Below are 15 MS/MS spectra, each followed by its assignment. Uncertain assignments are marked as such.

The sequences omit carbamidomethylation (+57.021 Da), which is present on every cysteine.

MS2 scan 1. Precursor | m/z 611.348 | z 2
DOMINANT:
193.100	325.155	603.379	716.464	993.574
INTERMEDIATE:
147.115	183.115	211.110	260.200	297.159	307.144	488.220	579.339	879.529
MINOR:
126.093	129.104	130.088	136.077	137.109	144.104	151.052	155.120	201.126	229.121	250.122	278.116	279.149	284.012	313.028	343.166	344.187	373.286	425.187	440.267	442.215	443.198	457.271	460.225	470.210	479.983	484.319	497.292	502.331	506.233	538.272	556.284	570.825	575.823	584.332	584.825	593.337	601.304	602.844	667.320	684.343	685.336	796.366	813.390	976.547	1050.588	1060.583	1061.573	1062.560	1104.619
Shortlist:
  [Carbamyl]-KGNYLLETIK [70%]
  K[Carbamyl]GNYLLETIK [30%]
Organism: Homo sapiens
Assignments (top candidate):
- y1 +K, 147.115
- y2 +I, 260.200
- y5 +LET, 603.379
- y6 +L, 716.464
- y7 +Y, 879.529
- y7++, 440.267
- y8 +N, 993.574
- y8++, 497.292
- y9 +G, 1050.588
- y1-H2O, 129.104
- y1-NH3, 130.088
- y8-NH3, 976.547
- precursor-NH3++, 602.844
- int. NY-CO, 250.122
- int. NY, 278.116
- int. LET, 344.187
- int. LLET, 457.271
- Y immonium, 136.077

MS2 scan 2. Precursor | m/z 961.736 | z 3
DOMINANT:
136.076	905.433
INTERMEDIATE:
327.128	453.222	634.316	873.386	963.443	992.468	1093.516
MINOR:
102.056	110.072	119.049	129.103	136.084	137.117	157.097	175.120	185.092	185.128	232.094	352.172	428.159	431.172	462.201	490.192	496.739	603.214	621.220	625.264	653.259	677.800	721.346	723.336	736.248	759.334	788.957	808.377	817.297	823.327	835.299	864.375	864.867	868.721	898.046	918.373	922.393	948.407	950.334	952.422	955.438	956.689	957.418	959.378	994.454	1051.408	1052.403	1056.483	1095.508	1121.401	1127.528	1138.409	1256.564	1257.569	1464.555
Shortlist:
  SGSMEEDVDTSPGGDYYTSPSSPTSSSR [99%]
Organism: Homo sapiens
Assignments:
- y1 +R, 175.120
- y6, 634.316
- y7 +S, 721.346
- y8 +S, 808.377
- y9 +P, 905.433
- y9++, 453.222
- y10 +S, 992.468
- y10++, 496.739
- y11 +T, 1093.516
- y12 +Y, 1256.564
- y17++, 873.386
- b3 +SGS, 232.094
- b6 +MEE, 621.220
- b7 +D, 736.248
- b8 +V, 835.299
- b9 +D, 950.334
- b10 +T, 1051.408
- b11 +S, 1138.409
- b15, 1464.555
- y7-H2O++, 352.172
- y14-NH3++, 759.334
- y17-H2O++, 864.375
- y17-NH3++, 864.867
- b6-H2O, 603.214
- b8-H2O, 817.297
- int. SP-CO, 157.097
- int. SP, 185.092
- int. PGGD, 327.128
- int. PGGDY, 490.192
- int. PGGDYY, 653.259
- E immonium, 102.056
- Y immonium, 136.076
- b10 isotope, 1052.403
- y12 isotope, 1257.569

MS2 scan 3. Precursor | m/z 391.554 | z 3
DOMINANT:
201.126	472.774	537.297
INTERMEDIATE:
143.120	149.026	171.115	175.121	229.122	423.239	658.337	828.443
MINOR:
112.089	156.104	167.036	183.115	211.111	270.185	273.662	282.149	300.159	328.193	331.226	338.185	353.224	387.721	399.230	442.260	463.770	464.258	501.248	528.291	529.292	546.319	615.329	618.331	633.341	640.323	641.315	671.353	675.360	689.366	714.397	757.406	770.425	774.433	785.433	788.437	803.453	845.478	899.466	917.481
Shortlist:
  VEVAVESQRR [99%]
Organism: Homo sapiens
Assignments:
- y1 +R, 175.121
- y2 +R, 331.226
- y4 +SQ, 546.319
- y4++, 273.662
- y5 +E, 675.360
- y5++, 338.185
- y6 +V, 774.433
- y6++, 387.721
- y7 +A, 845.478
- y7++, 423.239
- y8++ +V, 472.774
- y9++ +E, 537.297
- b2 +VE, 229.122
- b3 +V, 328.193
- b4 +A, 399.230
- y3-NH3, 442.260
- y4-NH3, 529.292
- y5-NH3, 658.337
- y6-NH3, 757.406
- y7-NH3, 828.443
- y8-H2O++, 463.770
- y8-NH3++, 464.258
- y9-H2O++, 528.291
- b2-H2O, 211.111
- a2, 201.126
- int. VA-CO, 143.120
- int. VA, 171.115
- int. VAV, 270.185
- int. EVA-H2O, 282.149
- int. EVA, 300.159
- int. ESQR, 501.248
- R-NH3 immonium, 112.089

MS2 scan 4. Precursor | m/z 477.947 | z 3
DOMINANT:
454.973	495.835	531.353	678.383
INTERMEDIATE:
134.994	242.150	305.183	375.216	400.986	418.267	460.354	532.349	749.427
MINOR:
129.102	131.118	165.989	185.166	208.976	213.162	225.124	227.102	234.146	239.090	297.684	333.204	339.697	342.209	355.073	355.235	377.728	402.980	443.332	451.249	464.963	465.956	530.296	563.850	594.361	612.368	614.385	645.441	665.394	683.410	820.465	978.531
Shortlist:
  LQLVGTAAM[Oxidation]LLASK [99%]
Assignments:
- y2 +SK, 234.146
- y3 +A, 305.183
- y4 +L, 418.267
- y5 +L, 531.353
- y6 +M[Oxidation], 678.383
- y6++, 339.697
- y7 +A, 749.427
- y7++, 375.216
- y8 +A, 820.465
- y10 +GT, 978.531
- b2 +LQ, 242.150
- b3 +L, 355.235
- b6 +VGT, 612.368
- b7 +A, 683.410
- y1-H2O, 129.102
- y6-CH4SO, 614.385
- y11-H2O++, 530.296
- b2-NH3, 225.124
- b6-H2O, 594.361
- b7-H2O, 665.394
- int. LV-CO, 185.166
- int. LV, 213.162

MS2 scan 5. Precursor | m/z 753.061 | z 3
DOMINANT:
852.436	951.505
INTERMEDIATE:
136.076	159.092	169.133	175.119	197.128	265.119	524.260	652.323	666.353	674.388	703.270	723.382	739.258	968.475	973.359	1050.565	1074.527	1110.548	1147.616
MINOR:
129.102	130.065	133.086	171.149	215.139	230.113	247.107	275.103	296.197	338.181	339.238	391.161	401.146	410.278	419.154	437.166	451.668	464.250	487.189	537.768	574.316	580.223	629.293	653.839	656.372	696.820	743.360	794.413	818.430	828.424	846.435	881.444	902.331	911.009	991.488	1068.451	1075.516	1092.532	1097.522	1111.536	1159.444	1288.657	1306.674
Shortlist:
  EYGSPLKAYTPVVVTQWYR [99%]
Organism: Homo sapiens
Assignments:
- y1 +R, 175.119
- y2 +Y, 338.181
- y3 +W, 524.260
- y4 +Q, 652.323
- y6 +VT, 852.436
- y7 +V, 951.505
- y8 +V, 1050.565
- y9 +P, 1147.616
- y9++, 574.316
- y15++, 911.009
- b4, 437.166
- b8, 846.435
- b10 +YT, 1110.548
- b12 +PV, 1306.674
- b12++, 653.839
- b2-H2O, 275.103
- b4-H2O, 419.154
- b6-H2O, 629.293
- b8-H2O, 828.424
- b9-H2O, 991.488
- b10-H2O, 1092.532
- b12-H2O, 1288.657
- b15-H2O++, 794.413
- a2, 265.119
- int. PV-CO, 169.133
- int. PV, 197.128
- int. TQ, 230.113
- int. PVV, 296.197
- int. PLK, 339.238
- int. PLKA, 410.278
- int. KAYT, 464.250
- int. PLKAYT, 674.388
- Y immonium, 136.076
- W immonium, 159.092

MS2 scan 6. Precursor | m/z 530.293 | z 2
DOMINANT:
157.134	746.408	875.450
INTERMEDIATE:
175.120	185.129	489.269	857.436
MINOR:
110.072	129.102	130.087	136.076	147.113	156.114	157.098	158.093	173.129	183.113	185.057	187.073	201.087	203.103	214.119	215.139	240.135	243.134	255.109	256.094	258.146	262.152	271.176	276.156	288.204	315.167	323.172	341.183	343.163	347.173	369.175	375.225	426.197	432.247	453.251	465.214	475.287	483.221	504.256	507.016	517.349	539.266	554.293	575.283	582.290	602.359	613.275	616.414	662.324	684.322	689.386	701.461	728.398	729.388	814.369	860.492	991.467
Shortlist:
  ALQ[Deamidated]GSLGGVEK [90%]
Organism: Homo sapiens
Assignments:
- y1 +K, 147.113
- y2 +E, 276.156
- y3 +V, 375.225
- y4 +G, 432.247
- y5 +G, 489.269
- y6 +L, 602.359
- y7 +S, 689.386
- y8 +G, 746.408
- y9 +Q[Deamidated], 875.450
- b2 +AL, 185.129
- y1-H2O, 129.102
- y1-NH3, 130.087
- y2-H2O, 258.146
- y8-H2O, 728.398
- y9-H2O, 857.436
- a2, 157.134
- int. GV, 157.098
- int. Q[Deamidated]G, 187.073
- int. GGV, 214.119
- int. LQ[Deamidated]-CO, 215.139
- int. LQ[Deamidated], 243.134
- int. GSLG, 315.167
- int. GGVE, 343.163

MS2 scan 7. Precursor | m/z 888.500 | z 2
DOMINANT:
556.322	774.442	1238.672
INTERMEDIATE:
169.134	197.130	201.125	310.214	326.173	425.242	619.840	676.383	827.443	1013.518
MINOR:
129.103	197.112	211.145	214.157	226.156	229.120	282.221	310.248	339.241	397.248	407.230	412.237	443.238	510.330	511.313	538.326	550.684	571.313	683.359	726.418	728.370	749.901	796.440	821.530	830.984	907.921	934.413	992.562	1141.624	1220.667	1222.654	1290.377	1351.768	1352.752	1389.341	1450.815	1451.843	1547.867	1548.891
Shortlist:
  DIPVLPKWVGDLPNGR [99%]
Organism: Homo sapiens
Assignments:
- y4, 443.238
- y5 +L, 556.322
- y7 +GD, 728.370
- y8 +V, 827.443
- y9 +W, 1013.518
- y10 +K, 1141.624
- y10++, 571.313
- y11 +P, 1238.672
- y11++, 619.840
- y12 +L, 1351.768
- y12++, 676.383
- y13 +V, 1450.815
- y14 +P, 1547.867
- y14++, 774.442
- y15++ +I, 830.984
- b2 +DI, 229.120
- b3 +P, 326.173
- b4 +V, 425.242
- b5 +L, 538.326
- b11, 1220.667
- b4-H2O, 407.230
- a2, 201.125
- a4, 397.248
- a5, 510.330
- int. PV-CO, 169.134
- int. PV, 197.130
- int. IP, 211.145
- int. PK, 226.156
- int. IPV, 310.214
- int. LPK, 339.241
- int. PKW, 412.237
- int. PKWVGD, 683.359

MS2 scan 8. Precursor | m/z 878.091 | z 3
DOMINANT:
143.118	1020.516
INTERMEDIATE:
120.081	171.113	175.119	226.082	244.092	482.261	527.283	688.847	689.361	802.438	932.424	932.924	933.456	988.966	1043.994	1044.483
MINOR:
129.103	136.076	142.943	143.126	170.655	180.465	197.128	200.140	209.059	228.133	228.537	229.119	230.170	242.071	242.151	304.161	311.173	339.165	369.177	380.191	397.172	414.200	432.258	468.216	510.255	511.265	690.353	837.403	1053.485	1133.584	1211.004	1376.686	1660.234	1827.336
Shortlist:
  AVENIQINEEDNEISMLQEKER selected as M+1 [90%]
Organism: Homo sapiens
Assignments:
- y1 +R, 175.119
- y2 +E, 304.161
- y3 +K, 432.258
- y5 +QE, 689.361
- y6 +L, 802.438
- y8 +SM, 1020.516
- y11 +NEI, 1376.686
- y11++, 688.847
- y15++, 932.424
- y16++ +I, 988.966
- b2 +AV, 171.113
- b4 +EN, 414.200
- b5 +I, 527.283
- y17-H2O++, 1043.994
- y17-NH3++, 1044.483
- b4-NH3, 397.172
- b5-NH3, 510.255
- a2, 143.118
- int. NI-CO, 200.140
- int. EN-H2O, 226.082
- int. NI, 228.133
- int. VE, 229.119
- int. IQ, 242.151
- int. EN, 244.092
- y15++ isotope, 932.924

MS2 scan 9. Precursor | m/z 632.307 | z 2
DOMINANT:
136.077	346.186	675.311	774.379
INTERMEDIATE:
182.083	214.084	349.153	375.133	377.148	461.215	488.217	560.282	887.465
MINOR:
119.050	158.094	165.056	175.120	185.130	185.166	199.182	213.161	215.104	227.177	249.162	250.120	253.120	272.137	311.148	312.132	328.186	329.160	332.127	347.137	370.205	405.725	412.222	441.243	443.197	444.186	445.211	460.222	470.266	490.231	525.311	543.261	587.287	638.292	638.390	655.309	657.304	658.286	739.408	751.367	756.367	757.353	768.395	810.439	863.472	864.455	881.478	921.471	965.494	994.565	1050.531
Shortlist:
  [Acetyl]-GNYLVDVDGNR [99%]
Organism: Homo sapiens
Assignments:
- y1 +R, 175.120
- y3 +GN, 346.186
- y4 +D, 461.215
- y5 +V, 560.282
- y6 +D, 675.311
- y7 +V, 774.379
- y8 +L, 887.465
- y9 +Y, 1050.531
- b2 +[Acetyl]-GN, 214.084
- b3 +Y, 377.148
- b4 +L, 490.231
- y1-NH3, 158.094
- y2-NH3, 272.137
- y3-NH3, 329.160
- y4-NH3, 444.186
- y5-NH3, 543.261
- y6-H2O, 657.304
- y6-NH3, 658.286
- y7-H2O, 756.367
- y7-NH3, 757.353
- a3, 349.153
- int. LV-CO, 185.166
- int. LV, 213.161
- int. VD, 215.104
- Y immonium, 136.077

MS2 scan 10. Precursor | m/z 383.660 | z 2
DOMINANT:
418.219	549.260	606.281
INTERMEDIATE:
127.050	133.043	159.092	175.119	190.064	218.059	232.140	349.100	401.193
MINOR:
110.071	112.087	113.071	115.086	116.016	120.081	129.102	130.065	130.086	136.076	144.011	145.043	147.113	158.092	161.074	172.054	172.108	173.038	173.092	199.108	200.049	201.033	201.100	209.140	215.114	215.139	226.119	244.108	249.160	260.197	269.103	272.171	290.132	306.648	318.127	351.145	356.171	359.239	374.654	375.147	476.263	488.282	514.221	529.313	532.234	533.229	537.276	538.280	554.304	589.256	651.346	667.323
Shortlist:
  CGMWGR [99%]
Organism: Homo sapiens
Assignments:
- y1 +R, 175.119
- y2 +G, 232.140
- y3 +W, 418.219
- y4 +M, 549.260
- y5 +G, 606.281
- b2 +CG, 218.059
- b3 +M, 349.100
- y1-NH3, 158.092
- y2-NH3, 215.114
- y3-NH3, 401.193
- y4-NH3, 532.234
- y5-NH3, 589.256
- b2-H2O, 200.049
- a1, 133.043
- a2, 190.064
- precursor-H2O++, 374.654
- precursor-NH3++, 375.147
- int. WG, 244.108
- int. MW-CO, 290.132
- int. MW, 318.127
- R-NH3 immonium, 112.087
- W immonium, 159.092

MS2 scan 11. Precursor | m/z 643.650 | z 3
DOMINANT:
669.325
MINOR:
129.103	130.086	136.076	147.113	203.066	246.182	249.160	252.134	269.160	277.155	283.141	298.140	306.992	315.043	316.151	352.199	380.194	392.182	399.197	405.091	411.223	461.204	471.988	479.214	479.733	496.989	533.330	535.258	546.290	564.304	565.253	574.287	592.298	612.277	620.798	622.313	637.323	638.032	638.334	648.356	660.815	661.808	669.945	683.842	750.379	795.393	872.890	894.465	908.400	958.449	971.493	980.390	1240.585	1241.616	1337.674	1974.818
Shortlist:
  YLDSIPPGQYM[Oxidation]DSSLVK [99%]
Organism: Homo sapiens
Assignments:
- y1 +K, 147.113
- y2 +V, 246.182
- y5 +SSL, 533.330
- y6 +D, 648.356
- y7 +M[Oxidation], 795.393
- y8 +Y, 958.449
- y8++, 479.733
- y11 +PGQ, 1240.585
- y11++, 620.798
- y12++ +P, 669.325
- b2 +YL, 277.155
- b3 +D, 392.182
- b4 +S, 479.214
- b5 +I, 592.298
- b9, 971.493
- y1-H2O, 129.103
- y1-NH3, 130.086
- y12-CH4SO++, 637.323
- y12-NH3++, 660.815
- b4-H2O, 461.204
- b5-H2O, 574.287
- a2, 249.160
- a5, 564.304
- precursor-CH4SO+++, 622.313
- int. DS, 203.066
- int. PPG, 252.134
- int. PGQ, 283.141
- int. LDS-H2O, 298.140
- int. LDS, 316.151
- int. PPGQ, 380.194
- Y immonium, 136.076

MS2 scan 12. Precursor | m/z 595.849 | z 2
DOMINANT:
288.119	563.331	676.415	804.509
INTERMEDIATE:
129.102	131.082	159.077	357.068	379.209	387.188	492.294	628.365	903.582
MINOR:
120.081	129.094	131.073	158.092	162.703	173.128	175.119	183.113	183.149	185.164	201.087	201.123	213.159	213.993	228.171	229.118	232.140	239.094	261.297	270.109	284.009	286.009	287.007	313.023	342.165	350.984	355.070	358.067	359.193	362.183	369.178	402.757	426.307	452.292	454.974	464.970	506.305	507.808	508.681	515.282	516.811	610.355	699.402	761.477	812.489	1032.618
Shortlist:
  SAEVKLAIFGR [99%]
Organism: Homo sapiens
Assignments:
- y1 +R, 175.119
- y2 +G, 232.140
- y3 +F, 379.209
- y4 +I, 492.294
- y5 +A, 563.331
- y6 +L, 676.415
- y7 +K, 804.509
- y7++, 402.757
- y8 +V, 903.582
- y8++, 452.292
- y9 +E, 1032.618
- y9++, 516.811
- b2 +SA, 159.077
- b3 +E, 288.119
- b4 +V, 387.188
- b5 +K, 515.282
- b6 +L, 628.365
- b7 +A, 699.402
- b8 +I, 812.489
- y1-NH3, 158.092
- y3-NH3, 362.183
- y9-H2O++, 507.808
- b3-H2O, 270.109
- b4-H2O, 369.178
- b6-H2O, 610.355
- a2, 131.082
- a4, 359.193
- int. AE, 201.087
- int. EV-CO, 201.123
- int. VK, 228.171
- int. EV, 229.118
- int. KLAI, 426.307
- F immonium, 120.081

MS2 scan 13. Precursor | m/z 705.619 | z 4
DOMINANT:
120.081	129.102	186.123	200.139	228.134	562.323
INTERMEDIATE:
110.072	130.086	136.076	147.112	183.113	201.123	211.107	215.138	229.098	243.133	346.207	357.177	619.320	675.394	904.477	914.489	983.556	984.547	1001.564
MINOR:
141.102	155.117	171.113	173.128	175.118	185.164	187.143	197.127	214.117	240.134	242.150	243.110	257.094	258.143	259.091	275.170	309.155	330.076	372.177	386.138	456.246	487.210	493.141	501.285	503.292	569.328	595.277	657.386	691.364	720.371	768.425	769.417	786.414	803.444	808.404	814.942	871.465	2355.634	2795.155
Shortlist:
  NLEVLNFFNNQIEELPTQISSLQK selected as M+1 [90%]
Organism: Homo sapiens
Assignments:
- y1 +K, 147.112
- y2 +Q, 275.170
- y5 +SSL, 562.323
- y6 +I, 675.394
- y9 +PTQ, 1001.564
- y9++, 501.285
- b2 +NL, 228.134
- b3 +E, 357.177
- b4 +V, 456.246
- b5 +L, 569.328
- y1-H2O, 129.102
- y1-NH3, 130.086
- y2-NH3, 258.143
- y6-H2O, 657.386
- y9-H2O, 983.556
- y9-NH3, 984.547
- b2-NH3, 211.107
- a2, 200.139
- int. IS-CO, 173.128
- int. IS-H2O, 183.113
- int. IS, 201.123
- int. LE-CO, 215.138
- int. QI, 242.150
- int. NQ, 243.110
- int. LE, 243.133
- int. EE, 259.091
- int. IEE, 372.177
- F immonium, 120.081

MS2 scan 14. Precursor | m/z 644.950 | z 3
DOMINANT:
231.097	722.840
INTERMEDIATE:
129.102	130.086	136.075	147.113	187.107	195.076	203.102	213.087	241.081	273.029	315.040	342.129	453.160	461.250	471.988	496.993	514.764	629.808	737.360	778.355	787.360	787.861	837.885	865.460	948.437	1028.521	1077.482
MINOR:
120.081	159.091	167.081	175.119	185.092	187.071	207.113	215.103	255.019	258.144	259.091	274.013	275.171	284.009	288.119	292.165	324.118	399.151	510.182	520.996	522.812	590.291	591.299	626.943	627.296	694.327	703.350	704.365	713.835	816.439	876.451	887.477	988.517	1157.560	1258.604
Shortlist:
  EETEGETEYKFEWQK [90%]
Organism: Homo sapiens
Assignments:
- y1 +K, 147.113
- y2 +Q, 275.171
- y3 +W, 461.250
- y4 +E, 590.291
- y5 +F, 737.360
- y6 +K, 865.460
- y7 +Y, 1028.521
- y7++, 514.764
- y8 +E, 1157.560
- y9 +T, 1258.604
- y9++, 629.808
- y10++ +E, 694.327
- y11++ +G, 722.840
- y12++ +E, 787.360
- y13++ +T, 837.885
- b2 +EE, 259.091
- y1-H2O, 129.102
- y1-NH3, 130.086
- y2-NH3, 258.144
- y11-H2O++, 713.835
- y12-H2O++, 778.355
- b2-H2O, 241.081
- b3-H2O, 342.129
- a2, 231.097
- int. EG, 187.071
- int. TEG, 288.119
- int. YK, 292.165
- F immonium, 120.081
- Y immonium, 136.075
- W immonium, 159.091
- y12++ isotope, 787.861

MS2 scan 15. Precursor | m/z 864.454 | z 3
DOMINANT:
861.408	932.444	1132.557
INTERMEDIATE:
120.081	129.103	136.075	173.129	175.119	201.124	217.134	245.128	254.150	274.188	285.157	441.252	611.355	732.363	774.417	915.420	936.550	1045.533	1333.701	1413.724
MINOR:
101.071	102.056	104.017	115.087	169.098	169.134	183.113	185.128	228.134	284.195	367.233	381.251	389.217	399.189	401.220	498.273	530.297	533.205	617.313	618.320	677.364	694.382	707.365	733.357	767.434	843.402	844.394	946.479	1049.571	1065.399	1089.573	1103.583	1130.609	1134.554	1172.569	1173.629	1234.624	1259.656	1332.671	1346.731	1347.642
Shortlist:
  GVPFPVGLYSLESISLAENTQDVR [99%]
Organism: Homo sapiens
Assignments:
- y1 +R, 175.119
- y2 +V, 274.188
- y3 +D, 389.217
- y5 +TQ, 618.320
- y6 +N, 732.363
- y7 +E, 861.408
- y8 +A, 932.444
- y9 +L, 1045.533
- y10 +S, 1132.557
- y12 +SI, 1332.671
- b3 +GVP, 254.150
- b4 +F, 401.220
- b5 +P, 498.273
- b8 +VGL, 767.434
- b11 +YSL, 1130.609
- b12 +E, 1259.656
- y7-H2O, 843.402
- y7-NH3, 844.394
- y8-NH3, 915.420
- a2, 129.103
- int. SL-CO, 173.129
- int. SL-H2O, 183.113
- int. LA, 185.128
- int. SL, 201.124
- int. PF-CO, 217.134
- int. PF, 245.128
- int. PVGL, 367.233
- int. VPFP, 441.252
- int. PVGLY, 530.297
- int. PFPVGL, 611.355
- Q immonium, 101.071
- E immonium, 102.056
- F immonium, 120.081
- Y immonium, 136.075

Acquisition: The sample material stems from Homo sapiens. The peptides come from proteins digested with trypsin. Fragmentation | HCD.